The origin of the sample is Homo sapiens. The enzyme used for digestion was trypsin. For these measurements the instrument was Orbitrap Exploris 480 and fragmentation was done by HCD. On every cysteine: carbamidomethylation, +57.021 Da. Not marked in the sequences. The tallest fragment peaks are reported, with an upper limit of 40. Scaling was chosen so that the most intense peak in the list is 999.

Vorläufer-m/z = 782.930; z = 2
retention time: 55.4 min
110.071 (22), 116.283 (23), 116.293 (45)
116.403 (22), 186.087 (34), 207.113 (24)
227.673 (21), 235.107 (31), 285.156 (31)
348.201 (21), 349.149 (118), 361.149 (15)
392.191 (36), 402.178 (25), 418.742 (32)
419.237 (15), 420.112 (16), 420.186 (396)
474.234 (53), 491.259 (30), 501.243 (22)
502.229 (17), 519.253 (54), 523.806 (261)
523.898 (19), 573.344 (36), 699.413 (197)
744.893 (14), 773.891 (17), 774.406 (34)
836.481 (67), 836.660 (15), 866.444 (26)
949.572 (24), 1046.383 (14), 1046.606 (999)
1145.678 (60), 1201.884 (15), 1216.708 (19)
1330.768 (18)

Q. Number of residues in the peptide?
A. 14 residues.

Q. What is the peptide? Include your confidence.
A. SFNAVPLHPNTVLR (firm, 99%)

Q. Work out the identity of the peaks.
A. 110.071 [H immonium] | 186.087 [internal NA] | 207.113 [a2] | 235.107 [b2] | 285.156 [internal NAV] | 348.201 [internal PLH] | 349.149 [b3] | 392.191 [a4] | 402.178 [b4-H2O] | 418.742 [y7++] | 420.186 [b4] | 491.259 [a5] | 501.243 [b5-H2O] | 502.229 [b5-NH3] | 519.253 [b5] | 523.806 [y9++] | 573.344 [y10++] | 699.413 [y6] | 774.406 [precursor-NH3++] | 836.481 [y7] | 866.444 [b8] | 1046.606 [y9] | 1145.678 [y10] | 1216.708 [y11] | 1330.768 [y12]

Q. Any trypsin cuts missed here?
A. Missed cleavages: none.